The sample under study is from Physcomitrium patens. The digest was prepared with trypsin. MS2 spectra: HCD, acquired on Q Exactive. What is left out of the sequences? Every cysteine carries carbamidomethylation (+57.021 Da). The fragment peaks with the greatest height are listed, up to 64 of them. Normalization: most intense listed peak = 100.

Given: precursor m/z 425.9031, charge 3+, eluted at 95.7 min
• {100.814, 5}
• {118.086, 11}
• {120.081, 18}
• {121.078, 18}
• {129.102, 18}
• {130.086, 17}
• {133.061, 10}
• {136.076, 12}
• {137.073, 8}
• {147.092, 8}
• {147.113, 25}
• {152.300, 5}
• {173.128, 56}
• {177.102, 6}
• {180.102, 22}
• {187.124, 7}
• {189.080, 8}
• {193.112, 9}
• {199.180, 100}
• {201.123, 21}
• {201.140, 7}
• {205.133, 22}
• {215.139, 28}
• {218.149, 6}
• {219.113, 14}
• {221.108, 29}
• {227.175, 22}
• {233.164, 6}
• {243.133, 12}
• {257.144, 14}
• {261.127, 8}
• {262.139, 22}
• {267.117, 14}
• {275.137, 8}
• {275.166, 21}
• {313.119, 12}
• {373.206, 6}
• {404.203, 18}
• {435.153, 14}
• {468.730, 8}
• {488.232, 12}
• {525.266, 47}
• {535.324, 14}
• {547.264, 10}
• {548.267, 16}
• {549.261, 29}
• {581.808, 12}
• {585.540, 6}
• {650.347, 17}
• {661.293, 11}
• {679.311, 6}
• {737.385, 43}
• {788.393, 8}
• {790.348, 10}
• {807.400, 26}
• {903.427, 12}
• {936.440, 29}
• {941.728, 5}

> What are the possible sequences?
1) LLLEYRPEDK	0.99

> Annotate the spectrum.
129.10 [y1-H2O+]; 130.09 [y1-NH3+]; 136.08 [imm. Y]; 147.11 [y1+]; 199.18 [a2+]; 227.18 [b2+]; 262.14 [y2+]; 404.20 [y6++]; 488.23 [y4+]; 525.27 [y8++]; 581.81 [y9++]; 807.40 [y6+]; 936.44 [y7+]